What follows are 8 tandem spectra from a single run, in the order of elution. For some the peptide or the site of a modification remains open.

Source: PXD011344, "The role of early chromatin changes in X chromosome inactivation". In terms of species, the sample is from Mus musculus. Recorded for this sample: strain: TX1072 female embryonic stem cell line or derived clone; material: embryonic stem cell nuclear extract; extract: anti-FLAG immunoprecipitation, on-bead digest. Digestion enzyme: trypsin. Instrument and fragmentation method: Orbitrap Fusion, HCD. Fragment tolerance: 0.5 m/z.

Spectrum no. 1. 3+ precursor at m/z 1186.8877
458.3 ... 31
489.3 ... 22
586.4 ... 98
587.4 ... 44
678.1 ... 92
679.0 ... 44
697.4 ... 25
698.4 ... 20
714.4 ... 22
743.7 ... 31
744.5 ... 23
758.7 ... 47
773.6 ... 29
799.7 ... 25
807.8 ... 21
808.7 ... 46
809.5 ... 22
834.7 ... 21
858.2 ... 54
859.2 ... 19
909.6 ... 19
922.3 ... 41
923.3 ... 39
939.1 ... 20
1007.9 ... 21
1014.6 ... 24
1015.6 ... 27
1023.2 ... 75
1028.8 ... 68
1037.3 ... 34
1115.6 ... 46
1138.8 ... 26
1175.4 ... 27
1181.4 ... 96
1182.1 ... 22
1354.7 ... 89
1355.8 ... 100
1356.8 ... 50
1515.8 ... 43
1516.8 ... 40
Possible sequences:
* SEGTTPEKNAASQQ[Deamidated]DAVTEGAMPAATGKDQPPSTGK	doubtful
* SEGTTPEKNAASQ[Deamidated]QDAVTEGAMPAATGKDQPPSTGK	doubtful
* SEGTTPEKN[Deamidated]AASQQDAVTEGAMPAATGKDQPPSTGK	doubtful
The peaks do not settle the modification site.
Fragment assignments for the first candidate:
458.3 ... 31 [b5-H2O+]
489.3 ... 22 [y5+]
586.4 ... 98 [y6+]
587.4 ... 44 [y6+ isotope]
678.1 ... 92 [y14++]
679.0 ... 44 [?]
697.4 ... 25 [y7-NH3+]
698.4 ... 20 [?]
714.4 ... 22 [y7+]
743.7 ... 31 [y15++]
744.5 ... 23 [?]
758.7 ... 47 [?]
773.6 ... 29 [b15++]
799.7 ... 25 [?]
807.8 ... 21 [y17++]
808.7 ... 46 [?]
809.5 ... 22 [?]
834.7 ... 21 [?]
858.2 ... 54 [?]
859.2 ... 19 [?]
909.6 ... 19 [?]
922.3 ... 41 [y19++]
923.3 ... 39 [?]
939.1 ... 20 [?]
1007.9 ... 21 [y21++]
1014.6 ... 24 [y10+]
1015.6 ... 27 [b10+]
1023.2 ... 75 [?]
1028.8 ... 68 [y31+++ or b21-H2O++]
1037.3 ... 34 [b21++]
1115.6 ... 46 [y11+]
1138.8 ... 26 [?]
1175.4 ... 27 [?]
1181.4 ... 96 [?]
1182.1 ... 22 [?]
1354.7 ... 89 [y14+]
1355.8 ... 100 [?]
1356.8 ... 50 [?]
1515.8 ... 43 [?]
1516.8 ... 40 [?]

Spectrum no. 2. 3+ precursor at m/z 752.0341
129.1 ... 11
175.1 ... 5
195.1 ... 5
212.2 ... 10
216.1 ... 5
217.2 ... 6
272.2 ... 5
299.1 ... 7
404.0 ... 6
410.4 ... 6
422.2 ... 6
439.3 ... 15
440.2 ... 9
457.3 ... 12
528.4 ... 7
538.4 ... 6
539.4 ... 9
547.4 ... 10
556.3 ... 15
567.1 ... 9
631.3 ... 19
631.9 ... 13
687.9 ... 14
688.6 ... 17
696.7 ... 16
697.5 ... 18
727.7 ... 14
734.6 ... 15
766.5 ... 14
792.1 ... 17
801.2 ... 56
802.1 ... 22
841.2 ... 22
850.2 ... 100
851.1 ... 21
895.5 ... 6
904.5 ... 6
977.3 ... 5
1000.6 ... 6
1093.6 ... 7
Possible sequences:
* NPSSAVPPPAGSVKTS[Phospho]PGSPSPR	fairly confident
* NPSSAVPPPAGSVKTSPGS[Phospho]PSPR	doubtful
The peaks do not settle the modification site.
Mods: phosphorylation on S16
Chemical formula: C93H153N28O35P
Precursor error: +0.6 ppm
Fragment assignments for the first candidate:
129.1 ... 11 [?]
175.1 ... 5 [y1+]
195.1 ... 5 [b2-NH3+]
212.2 ... 10 [b2+]
216.1 ... 5 [?]
217.2 ... 6 [?]
272.2 ... 5 [y2+]
299.1 ... 7 [b3+]
404.0 ... 6 [?]
410.4 ... 6 [?]
422.2 ... 6 [?]
439.3 ... 15 [b5-H2O+ or y4-NH3+]
440.2 ... 9 [?]
457.3 ... 12 [b5+]
528.4 ... 7 [a6+]
538.4 ... 6 [b6-H2O+]
539.4 ... 9 [b6-NH3+]
547.4 ... 10 [y10++]
556.3 ... 15 [b6+]
567.1 ... 9 [y17+++]
631.3 ... 19 [y12-H2O++]
631.9 ... 13 [?]
687.9 ... 14 [?]
688.6 ... 17 [?]
696.7 ... 16 [?]
697.5 ... 18 [y7+]
727.7 ... 14 [?]
734.6 ... 15 [?]
766.5 ... 14 [y8-H3PO4+]
792.1 ... 17 [?]
801.2 ... 56 [y17-H3PO4++ or y16++]
802.1 ... 22 [?]
841.2 ... 22 [y17-H2O++]
850.2 ... 100 [y17++]
851.1 ... 21 [?]
895.5 ... 6 [?]
904.5 ... 6 [?]
977.3 ... 5 [?]
1000.6 ... 6 [?]
1093.6 ... 7 [y10+]

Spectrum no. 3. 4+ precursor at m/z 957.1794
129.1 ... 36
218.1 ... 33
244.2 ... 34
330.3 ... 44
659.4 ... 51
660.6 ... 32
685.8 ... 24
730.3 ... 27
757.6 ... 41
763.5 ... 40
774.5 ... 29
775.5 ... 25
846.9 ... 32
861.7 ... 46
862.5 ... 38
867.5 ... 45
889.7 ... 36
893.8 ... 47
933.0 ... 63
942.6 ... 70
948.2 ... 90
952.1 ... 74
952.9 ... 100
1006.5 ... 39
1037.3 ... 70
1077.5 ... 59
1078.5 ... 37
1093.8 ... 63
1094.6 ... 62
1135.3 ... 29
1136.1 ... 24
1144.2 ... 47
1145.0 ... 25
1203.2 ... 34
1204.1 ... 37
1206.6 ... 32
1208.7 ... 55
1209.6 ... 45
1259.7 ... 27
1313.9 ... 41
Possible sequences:
* SNEDNAKELENRPQENTCITETTEACEDPKSEAK picked at isotope +2	tentative
* SN[Deamidated]EDNAKELENRPQENTCITETTEACEDPKSEAK picked at isotope +1	doubtful
* SNEDN[Deamidated]AKELENRPQENTCITETTEACEDPKSEAK picked at isotope +1	doubtful
A deamidated peptide is hard to tell from a heavier isotope of the unmodified one.
Fragment assignments for the first candidate:
129.1 ... 36 [y1-H2O+]
218.1 ... 33 [y2+]
244.2 ... 34 [?]
330.3 ... 44 [y6++ or y3-NH3+]
659.4 ... 51 [y6+]
660.6 ... 32 [?]
685.8 ... 24 [b18-H2O+++]
730.3 ... 27 [?]
757.6 ... 41 [?]
763.5 ... 40 [?]
774.5 ... 29 [y7+]
775.5 ... 25 [?]
846.9 ... 32 [?]
861.7 ... 46 [?]
862.5 ... 38 [?]
867.5 ... 45 [?]
889.7 ... 36 [?]
893.8 ... 47 [?]
933.0 ... 63 [?]
942.6 ... 70 [?]
948.2 ... 90 [?]
952.1 ... 74 [?]
952.9 ... 100 [?]
1006.5 ... 39 [y9+]
1037.3 ... 70 [b18++]
1077.5 ... 59 [y10+]
1078.5 ... 37 [y10+ isotope]
1093.8 ... 63 [b19++]
1094.6 ... 62 [?]
1135.3 ... 29 [b20-H2O++]
1136.1 ... 24 [?]
1144.2 ... 47 [b20++]
1145.0 ... 25 [?]
1203.2 ... 34 [b32+++]
1204.1 ... 37 [?]
1206.6 ... 32 [y11+]
1208.7 ... 55 [b21++]
1209.6 ... 45 [?]
1259.7 ... 27 [?]
1313.9 ... 41 [?]

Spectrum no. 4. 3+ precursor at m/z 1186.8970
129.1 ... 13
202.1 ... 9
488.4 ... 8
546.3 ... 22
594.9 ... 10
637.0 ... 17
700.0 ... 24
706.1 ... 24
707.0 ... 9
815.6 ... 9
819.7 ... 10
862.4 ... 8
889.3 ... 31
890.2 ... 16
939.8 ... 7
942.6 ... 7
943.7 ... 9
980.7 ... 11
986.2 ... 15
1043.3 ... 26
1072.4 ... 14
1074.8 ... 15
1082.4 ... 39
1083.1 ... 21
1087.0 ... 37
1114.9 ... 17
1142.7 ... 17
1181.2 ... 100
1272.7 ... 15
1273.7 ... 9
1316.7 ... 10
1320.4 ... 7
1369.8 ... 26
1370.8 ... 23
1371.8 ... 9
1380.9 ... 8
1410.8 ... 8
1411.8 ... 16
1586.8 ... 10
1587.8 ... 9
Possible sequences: none found

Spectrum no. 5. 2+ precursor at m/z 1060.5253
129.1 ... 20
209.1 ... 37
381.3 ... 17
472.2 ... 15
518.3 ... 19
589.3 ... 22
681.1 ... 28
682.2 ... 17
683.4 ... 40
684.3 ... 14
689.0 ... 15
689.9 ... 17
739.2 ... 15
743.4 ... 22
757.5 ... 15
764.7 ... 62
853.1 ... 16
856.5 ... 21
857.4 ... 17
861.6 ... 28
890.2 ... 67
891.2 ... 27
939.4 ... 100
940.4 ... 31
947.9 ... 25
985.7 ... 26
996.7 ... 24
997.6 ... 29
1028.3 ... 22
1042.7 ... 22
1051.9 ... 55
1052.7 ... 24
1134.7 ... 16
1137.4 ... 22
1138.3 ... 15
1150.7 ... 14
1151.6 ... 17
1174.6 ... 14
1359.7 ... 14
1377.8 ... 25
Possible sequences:
* HATGNYVIIMDADLSHHPK picked at isotope +1	fairly confident
Mods: none
Chemical formula: C93H143N27O28S
Fragment assignments:
129.1 ... 20 [y1-H2O+]
209.1 ... 37 [b2+]
381.3 ... 17 [y3+]
472.2 ... 15 [?]
518.3 ... 19 [y4+]
589.3 ... 22 [?]
681.1 ... 28 [?]
682.2 ... 17 [?]
683.4 ... 40 [?]
684.3 ... 14 [?]
689.0 ... 15 [y12++]
689.9 ... 17 [?]
739.2 ... 15 [?]
743.4 ... 22 [b7+]
757.5 ... 15 [?]
764.7 ... 62 [?]
853.1 ... 16 [?]
856.5 ... 21 [b8+]
857.4 ... 17 [?]
861.6 ... 28 [?]
890.2 ... 67 [?]
891.2 ... 27 [?]
939.4 ... 100 [?]
940.4 ... 31 [?]
947.9 ... 25 [?]
985.7 ... 26 [?]
996.7 ... 24 [?]
997.6 ... 29 [?]
1028.3 ... 22 [?]
1042.7 ... 22 [?]
1051.9 ... 55 [precursor-NH3++]
1052.7 ... 24 [?]
1134.7 ... 16 [?]
1137.4 ... 22 [?]
1138.3 ... 15 [?]
1150.7 ... 14 [y10+]
1151.6 ... 17 [?]
1174.6 ... 14 [?]
1359.7 ... 14 [y12-NH3+]
1377.8 ... 25 [?]

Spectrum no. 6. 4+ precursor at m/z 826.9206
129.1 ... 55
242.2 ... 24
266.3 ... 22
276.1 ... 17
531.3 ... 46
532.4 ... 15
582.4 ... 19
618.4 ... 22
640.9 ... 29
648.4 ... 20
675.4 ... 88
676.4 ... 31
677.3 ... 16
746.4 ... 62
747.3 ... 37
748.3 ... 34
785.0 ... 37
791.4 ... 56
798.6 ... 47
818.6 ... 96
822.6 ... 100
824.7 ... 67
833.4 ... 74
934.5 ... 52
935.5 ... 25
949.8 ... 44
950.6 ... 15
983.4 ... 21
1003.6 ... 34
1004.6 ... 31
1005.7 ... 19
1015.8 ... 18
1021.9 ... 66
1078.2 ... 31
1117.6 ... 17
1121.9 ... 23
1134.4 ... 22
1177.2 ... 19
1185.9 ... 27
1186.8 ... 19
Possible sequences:
* LKDFKETVSNMIHSRPSLASQTSAGSPCVGR picked at isotope +1	fairly confident
Mods: none
Chemical formula: C139H231N43O46S2
Fragment assignments:
129.1 ... 55 [?]
242.2 ... 24 [b2+]
266.3 ... 22 [y5++]
276.1 ... 17 [?]
531.3 ... 46 [y5+]
532.4 ... 15 [y5+ isotope]
582.4 ... 19 [?]
618.4 ... 22 [y6+]
640.9 ... 29 [?]
648.4 ... 20 [?]
675.4 ... 88 [y7+]
676.4 ... 31 [y7+ isotope]
677.3 ... 16 [?]
746.4 ... 62 [y8+]
747.3 ... 37 [y8+ isotope]
748.3 ... 34 [?]
785.0 ... 37 [?]
791.4 ... 56 [?]
798.6 ... 47 [?]
818.6 ... 96 [?]
822.6 ... 100 [?]
824.7 ... 67 [b22+++]
833.4 ... 74 [y9+]
934.5 ... 52 [y10+]
935.5 ... 25 [y10+ isotope]
949.8 ... 44 [y19++]
950.6 ... 15 [?]
983.4 ... 21 [y28+++]
1003.6 ... 34 [?]
1004.6 ... 31 [?]
1005.7 ... 19 [?]
1015.8 ... 18 [?]
1021.9 ... 66 [y29+++]
1078.2 ... 31 [b19++]
1117.6 ... 17 [?]
1121.9 ... 23 [b20++]
1134.4 ... 22 [?]
1177.2 ... 19 [?]
1185.9 ... 27 [b21++]
1186.8 ... 19 [?]

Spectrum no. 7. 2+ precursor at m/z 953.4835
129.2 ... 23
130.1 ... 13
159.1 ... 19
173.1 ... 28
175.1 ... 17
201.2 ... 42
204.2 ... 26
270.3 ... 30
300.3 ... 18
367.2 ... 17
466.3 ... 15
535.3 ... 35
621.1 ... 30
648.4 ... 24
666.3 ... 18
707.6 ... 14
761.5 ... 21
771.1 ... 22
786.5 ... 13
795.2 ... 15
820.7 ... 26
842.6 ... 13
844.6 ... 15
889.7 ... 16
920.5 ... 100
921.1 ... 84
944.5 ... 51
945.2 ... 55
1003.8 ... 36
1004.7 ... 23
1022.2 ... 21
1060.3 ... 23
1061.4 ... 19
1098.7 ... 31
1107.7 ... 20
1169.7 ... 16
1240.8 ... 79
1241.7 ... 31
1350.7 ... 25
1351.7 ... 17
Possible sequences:
* TVVSGSC[Dioxidation]AAHSLLITTEGK	fairly confident
Mods: dioxidation on C7
Chemical formula: C79H136N22O30S
Precursor error: +0.6 ppm
Fragment assignments:
129.2 ... 23 [y1-H2O+]
130.1 ... 13 [?]
159.1 ... 19 [?]
173.1 ... 28 [a2+]
175.1 ... 17 [?]
201.2 ... 42 [b2+]
204.2 ... 26 [y2+]
270.3 ... 30 [?]
300.3 ... 18 [b3+]
367.2 ... 17 [?]
466.3 ... 15 [?]
535.3 ... 35 [y5+]
621.1 ... 30 [y12++]
648.4 ... 24 [y6+]
666.3 ... 18 [b7+]
707.6 ... 14 [?]
761.5 ... 21 [y7+]
771.1 ... 22 [?]
786.5 ... 13 [?]
795.2 ... 15 [?]
820.7 ... 26 [?]
842.6 ... 13 [?]
844.6 ... 15 [y17-H2O++]
889.7 ... 16 [?]
920.5 ... 100 [?]
921.1 ... 84 [?]
944.5 ... 51 [precursor-H2O++]
945.2 ... 55 [?]
1003.8 ... 36 [?]
1004.7 ... 23 [?]
1022.2 ... 21 [?]
1060.3 ... 23 [?]
1061.4 ... 19 [?]
1098.7 ... 31 [y10+]
1107.7 ... 20 [?]
1169.7 ... 16 [y11+]
1240.8 ... 79 [y12+]
1241.7 ... 31 [y12+ isotope]
1350.7 ... 25 [?]
1351.7 ... 17 [?]

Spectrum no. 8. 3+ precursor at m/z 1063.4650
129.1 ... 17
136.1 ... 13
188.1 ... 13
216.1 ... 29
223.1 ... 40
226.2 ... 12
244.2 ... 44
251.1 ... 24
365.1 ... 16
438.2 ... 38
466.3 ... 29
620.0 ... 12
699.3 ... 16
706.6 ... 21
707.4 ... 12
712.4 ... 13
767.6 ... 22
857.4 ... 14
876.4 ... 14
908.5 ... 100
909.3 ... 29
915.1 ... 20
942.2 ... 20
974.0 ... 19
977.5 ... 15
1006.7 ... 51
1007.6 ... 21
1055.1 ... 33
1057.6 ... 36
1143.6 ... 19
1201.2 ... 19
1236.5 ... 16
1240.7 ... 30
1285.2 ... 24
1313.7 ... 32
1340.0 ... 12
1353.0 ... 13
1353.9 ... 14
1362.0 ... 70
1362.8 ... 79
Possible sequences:
* SYNTPGPADSWPTSDEEDYN[Deamidated]FDNKNVPK	doubtful
* SYNTPGPADSWPTSDEEDYNFDNKN[Deamidated]VPK	doubtful
* SYNTPGPADSWPTSDEEDYNFDN[Deamidated]KNVPK	doubtful
* SYNTPGPADSWPTSDEEDYNFDNKNVPK picked at isotope +1	doubtful
Fragment assignments for the first candidate:
129.1 ... 17 [y1-H2O+]
136.1 ... 13 [Y immonium]
188.1 ... 13 [?]
216.1 ... 29 [?]
223.1 ... 40 [a2+]
226.2 ... 12 [y2-H2O+]
244.2 ... 44 [y2+]
251.1 ... 24 [b2+]
365.1 ... 16 [b3+]
438.2 ... 38 [a4+]
466.3 ... 29 [b4+]
620.0 ... 12 [?]
699.3 ... 16 [y6+ or b7-H2O+]
706.6 ... 21 [?]
707.4 ... 12 [?]
712.4 ... 13 [?]
767.6 ... 22 [?]
857.4 ... 14 [y22+++]
876.4 ... 14 [y23+++]
908.5 ... 100 [?]
909.3 ... 29 [?]
915.1 ... 20 [?]
942.2 ... 20 [y25+++]
974.0 ... 19 [?]
977.5 ... 15 [?]
1006.7 ... 51 [y17++]
1007.6 ... 21 [?]
1055.1 ... 33 [?]
1057.6 ... 36 [?]
1143.6 ... 19 [y19++]
1201.2 ... 19 [y20++]
1236.5 ... 16 [y21++ or b22-H2O++]
1240.7 ... 30 [?]
1285.2 ... 24 [y22++]
1313.7 ... 32 [y23++]
1340.0 ... 12 [?]
1353.0 ... 13 [?]
1353.9 ... 14 [?]
1362.0 ... 70 [y24++]
1362.8 ... 79 [?]